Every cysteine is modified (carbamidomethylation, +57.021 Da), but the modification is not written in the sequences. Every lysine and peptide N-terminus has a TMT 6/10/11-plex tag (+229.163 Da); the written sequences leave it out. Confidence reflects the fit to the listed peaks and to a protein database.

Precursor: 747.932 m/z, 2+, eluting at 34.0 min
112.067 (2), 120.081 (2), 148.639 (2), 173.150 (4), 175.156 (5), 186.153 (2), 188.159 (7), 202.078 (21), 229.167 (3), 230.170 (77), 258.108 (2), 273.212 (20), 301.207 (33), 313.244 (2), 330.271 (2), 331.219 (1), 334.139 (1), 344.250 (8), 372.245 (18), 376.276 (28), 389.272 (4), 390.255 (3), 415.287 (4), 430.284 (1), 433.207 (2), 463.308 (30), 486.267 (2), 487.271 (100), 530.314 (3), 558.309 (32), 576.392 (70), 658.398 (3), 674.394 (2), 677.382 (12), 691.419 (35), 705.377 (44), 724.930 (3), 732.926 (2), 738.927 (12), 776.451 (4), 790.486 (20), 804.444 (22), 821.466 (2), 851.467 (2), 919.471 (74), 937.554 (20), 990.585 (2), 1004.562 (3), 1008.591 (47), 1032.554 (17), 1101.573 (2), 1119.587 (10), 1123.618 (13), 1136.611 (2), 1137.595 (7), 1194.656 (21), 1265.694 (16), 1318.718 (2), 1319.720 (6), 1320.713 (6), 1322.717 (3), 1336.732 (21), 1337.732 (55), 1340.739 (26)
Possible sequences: {"AADAFVDLSK": "99%"}
Formula: C62[13C]8H113N13[15N]2O20; Calculated monoisotopic mass: 1493.8495 Da; Cleavages seen: 9 of 9; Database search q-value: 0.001; Source protein: 6-phosphogluconolactonase (pgl, A0A411DHE2); Position in protein: 16-25
Peak assignments: 487.271 b3 | 230.170 cleaved tag | 919.471 b7 | 576.392 y3 | 1008.591 y7 | 705.377 b5 | 691.419 y4 | 301.207 b1 | 558.309 b4 | 463.308 y2 | 376.276 y1 | 804.444 b6 | 1194.656 y9 | 790.486 y5 | 937.554 y6 | 273.212 a1 | 372.245 b2 | 1032.554 b8 | 1123.618 y8 | 738.927 precursor-H2O^2 | 677.382 a5 | 1119.587 b9 | 344.250 a2 | 776.451 a6 | 1004.562 a8 | 530.314 a4 | 990.585 y7-H2O | 1101.573 b9-H2O | 258.108 int(ADA) | 120.081 immonium F | 674.394 y4-NH3 | 433.207 int(DAFV) | 334.139 int(DAF)

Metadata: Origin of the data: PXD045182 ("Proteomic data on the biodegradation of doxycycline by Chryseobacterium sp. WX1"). The origin of the sample is Chryseobacterium sp. P567. Experimental condition: strain: WX1; material: cells; time: 24 h; medium: doxycycline degradation medium. The peptides come from proteins digested with trypsin. Instrument = Orbitrap Exploris 480; fragmentation = HCD.